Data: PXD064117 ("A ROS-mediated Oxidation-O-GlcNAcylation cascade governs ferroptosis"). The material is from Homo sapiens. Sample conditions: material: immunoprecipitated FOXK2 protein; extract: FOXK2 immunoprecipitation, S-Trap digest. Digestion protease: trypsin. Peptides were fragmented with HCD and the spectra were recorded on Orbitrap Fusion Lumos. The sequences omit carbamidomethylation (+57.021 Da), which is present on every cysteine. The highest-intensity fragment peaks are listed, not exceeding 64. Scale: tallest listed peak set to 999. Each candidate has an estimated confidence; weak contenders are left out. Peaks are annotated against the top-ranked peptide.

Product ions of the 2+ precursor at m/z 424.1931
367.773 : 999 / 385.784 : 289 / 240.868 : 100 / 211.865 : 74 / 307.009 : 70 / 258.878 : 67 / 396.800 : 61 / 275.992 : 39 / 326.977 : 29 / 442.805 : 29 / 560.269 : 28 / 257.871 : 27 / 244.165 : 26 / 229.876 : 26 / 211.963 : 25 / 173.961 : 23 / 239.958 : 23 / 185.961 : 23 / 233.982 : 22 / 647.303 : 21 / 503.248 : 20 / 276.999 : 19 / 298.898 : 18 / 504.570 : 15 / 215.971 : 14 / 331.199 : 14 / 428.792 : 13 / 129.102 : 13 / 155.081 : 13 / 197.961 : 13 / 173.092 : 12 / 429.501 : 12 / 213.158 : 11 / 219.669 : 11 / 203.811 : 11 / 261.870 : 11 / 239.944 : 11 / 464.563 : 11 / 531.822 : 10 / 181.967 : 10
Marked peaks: 244.165 = y2, 331.199 = y3, 503.248 = y5, 560.269 = y6, 647.303 = y7, 129.102 = y1-H2O, 173.092 = a2
Candidate: EASGGDSPK [highly likely]
Molecular formula: C33H54N10O16 | Error: -0.3 ppm | Explained intensity: 6% | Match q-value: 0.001 | Taxon: Homo sapiens | Precursor neutral mass: 846.372 Da | Order not fixed by the main ion series: E1-A2, G5-D6, P8-K9